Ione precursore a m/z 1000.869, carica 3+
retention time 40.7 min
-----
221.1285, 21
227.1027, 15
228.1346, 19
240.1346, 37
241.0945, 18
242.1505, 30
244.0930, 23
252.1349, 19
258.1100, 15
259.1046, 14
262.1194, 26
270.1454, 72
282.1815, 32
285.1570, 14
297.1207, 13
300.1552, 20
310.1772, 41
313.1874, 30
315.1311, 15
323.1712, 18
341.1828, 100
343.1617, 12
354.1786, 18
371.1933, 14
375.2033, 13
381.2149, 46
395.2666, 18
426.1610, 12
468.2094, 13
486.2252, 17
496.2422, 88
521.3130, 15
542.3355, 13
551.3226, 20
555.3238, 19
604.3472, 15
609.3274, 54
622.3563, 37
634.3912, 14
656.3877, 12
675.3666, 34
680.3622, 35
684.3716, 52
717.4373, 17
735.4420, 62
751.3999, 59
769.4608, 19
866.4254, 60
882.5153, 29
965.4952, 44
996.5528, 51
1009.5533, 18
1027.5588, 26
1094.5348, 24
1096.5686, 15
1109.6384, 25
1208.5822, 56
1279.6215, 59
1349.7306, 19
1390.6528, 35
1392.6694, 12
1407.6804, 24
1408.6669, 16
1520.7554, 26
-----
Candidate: TPAAPLALFNLGNSLLQANEVDAAIDAYK
Est. probability: 0.99
Modifications: none
Formula: C135H214N34O43
Share of listed intensity explained: 82%
Cleavages seen: 21 of 28
Species: Nitrospira moscoviensis
Measured neutral mass: 2999.585 Da
Order taken from the database: T1-A3, P5-L6, G12-L15, Y28-K29
Peak annotations: 228.1346 [NL internal]; 240.1346 [PAA internal]; 241.0945 [GNS-H2O internal]; 242.1505 [a3+]; 244.0930 [NE internal]; 252.1349 [b3-H2O+]; 258.1100 [DAA internal]; 259.1046 [GNS internal]; 262.1194 [FN internal]; 270.1454 [b3+]; 282.1815 [APL internal]; 285.1570 [NLG internal]; 297.1207 [ANE-H2O internal]; 300.1552 [AID internal]; 310.1772 [y2+]; 313.1874 [a4+]; 315.1311 [ANE internal]; 323.1712 [b4-H2O+]; 341.1828 [b4+]; 343.1617 [NEV internal]; 371.1933 [DAAI internal]; 375.2033 [LFN internal]; 381.2149 [y3+]; 395.2666 [PLAL internal]; 496.2422 [y4+]; 521.3130 [PAAPLA internal]; 542.3355 [PLALF internal]; 551.3226 [b6+]; 604.3472 [b7-H2O+]; 609.3274 [y5+]; 622.3563 [b7+]; 680.3622 [y6+]; 717.4373 [b8-H2O+]; 735.4420 [b8+]; 751.3999 [y7+]; 866.4254 [y8+]; 882.5153 [b9+]; 965.4952 [y9+]; 996.5528 [b10+]; 1094.5348 [y10+]; 1109.6384 [b11+]; 1208.5822 [y11+]; 1279.6215 [y12+]; 1349.7306 [b14-H2O+]; 1390.6528 [y13-NH3+]; 1407.6804 [y13+]; 1520.7554 [y14+]

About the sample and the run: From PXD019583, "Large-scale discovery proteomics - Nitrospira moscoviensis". The sample was prepared from Nitrospira moscoviensis. Sample conditions: strain: M-1; genome: NZ_CP011801.1; material: cells; medium: NOB mineral salts medium with nitrite; setting: membrane bioreactor, steady state; extract: membrane protein fraction (DDM solubilised). Proteolysis: trypsin. Measured on Q Exactive.